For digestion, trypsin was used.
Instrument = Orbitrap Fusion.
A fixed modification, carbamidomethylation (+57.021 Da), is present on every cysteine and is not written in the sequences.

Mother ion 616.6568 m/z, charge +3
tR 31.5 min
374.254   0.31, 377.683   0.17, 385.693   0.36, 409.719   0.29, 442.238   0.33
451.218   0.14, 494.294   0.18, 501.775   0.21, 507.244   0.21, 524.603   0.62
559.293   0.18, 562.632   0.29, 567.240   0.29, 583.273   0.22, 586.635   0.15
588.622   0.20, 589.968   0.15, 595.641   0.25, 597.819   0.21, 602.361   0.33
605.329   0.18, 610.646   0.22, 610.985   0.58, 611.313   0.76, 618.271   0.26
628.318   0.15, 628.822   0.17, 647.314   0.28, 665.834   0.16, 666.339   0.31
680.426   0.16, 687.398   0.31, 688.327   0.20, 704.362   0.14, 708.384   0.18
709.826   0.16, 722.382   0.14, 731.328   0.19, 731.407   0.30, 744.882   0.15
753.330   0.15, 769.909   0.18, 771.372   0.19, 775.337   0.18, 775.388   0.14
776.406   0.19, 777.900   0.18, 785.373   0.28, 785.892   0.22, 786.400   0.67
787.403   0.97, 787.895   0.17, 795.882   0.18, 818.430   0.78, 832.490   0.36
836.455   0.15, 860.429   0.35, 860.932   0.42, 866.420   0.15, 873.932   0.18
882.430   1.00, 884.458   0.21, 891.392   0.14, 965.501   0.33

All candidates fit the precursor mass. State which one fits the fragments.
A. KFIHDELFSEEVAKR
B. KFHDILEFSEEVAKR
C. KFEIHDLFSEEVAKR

Selected: C, KFEIHDLFSEEVAKR. Matched b and y fragment ions: 11 for A, 10 for B and 13 for C.

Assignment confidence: 99%
Assigned peaks:
- 374.254: y3
- 602.361: y5
- 731.407: y6
- 818.430: y7
- 409.719: y7²⁺
- 965.501: y8
- 665.834: y11²⁺
- 722.382: y12²⁺
- 860.429: y14²⁺
- 385.693: b6²⁺
- 442.238: b7²⁺
- 559.293: b9²⁺
- 688.327: b11²⁺
- 777.900: y13-H2O²⁺
- 610.646: p-H2O³⁺
- 610.985: p-NH3³⁺
- 611.313: p-NH3³⁺ isotope
- 860.932: y14²⁺ isotope